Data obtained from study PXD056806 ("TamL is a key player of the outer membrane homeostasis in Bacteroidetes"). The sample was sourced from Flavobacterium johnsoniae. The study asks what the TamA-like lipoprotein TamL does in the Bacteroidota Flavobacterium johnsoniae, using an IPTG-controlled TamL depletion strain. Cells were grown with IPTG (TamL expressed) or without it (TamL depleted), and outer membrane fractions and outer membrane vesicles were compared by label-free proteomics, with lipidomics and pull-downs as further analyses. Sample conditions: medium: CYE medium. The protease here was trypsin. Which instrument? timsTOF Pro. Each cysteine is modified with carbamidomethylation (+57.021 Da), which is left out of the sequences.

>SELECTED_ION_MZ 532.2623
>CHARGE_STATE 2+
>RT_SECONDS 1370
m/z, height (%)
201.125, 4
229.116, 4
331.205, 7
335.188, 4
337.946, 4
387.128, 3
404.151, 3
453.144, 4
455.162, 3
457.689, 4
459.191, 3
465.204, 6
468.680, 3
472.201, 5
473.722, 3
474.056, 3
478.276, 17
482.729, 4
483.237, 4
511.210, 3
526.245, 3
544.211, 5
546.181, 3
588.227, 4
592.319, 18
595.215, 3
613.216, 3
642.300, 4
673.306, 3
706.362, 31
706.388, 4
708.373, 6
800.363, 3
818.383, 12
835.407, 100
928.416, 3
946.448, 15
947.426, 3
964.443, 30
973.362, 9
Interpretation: VEENNFGVR (firm, 99%)
Modified residues: none; Molecular formula: C45H70N14O16; Monoisotopic mass: 1062.5094 Da; Intensity explained: 72%; Backbone bonds with an ion: 6 of 8; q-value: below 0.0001; Protein: Protein translocase subunit SecA (secA, A0A1M5JL05); Precursor neutral mass: 1062.510 Da
Fragment assignments: 331.205 y3, 478.276 y4, 592.319 y5, 706.362 y6, 835.407 y7, 964.443 y8, 482.729 y8 2+, 229.116 b2, 472.201 b4, 818.383 y7-NH3, 946.448 y8-H2O, 947.426 y8-NH3, 473.722 y8-H2O 2+, 201.125 a2